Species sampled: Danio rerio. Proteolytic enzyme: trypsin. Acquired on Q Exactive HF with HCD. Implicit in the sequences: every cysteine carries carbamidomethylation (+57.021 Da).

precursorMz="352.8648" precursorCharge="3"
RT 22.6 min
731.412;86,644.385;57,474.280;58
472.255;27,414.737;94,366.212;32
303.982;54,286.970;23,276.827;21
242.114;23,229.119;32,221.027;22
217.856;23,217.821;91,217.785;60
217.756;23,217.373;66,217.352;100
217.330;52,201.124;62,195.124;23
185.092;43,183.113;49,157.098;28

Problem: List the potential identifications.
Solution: IDPSGLNGRK (prob. 0.99)

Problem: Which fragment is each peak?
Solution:
474.280: y4
644.385: y6
731.412: y7
366.212: y7 2+
414.737: y8 2+
276.827: y8 3+
472.255: y9 2+
229.119: b2
201.124: a2
242.114: int PSG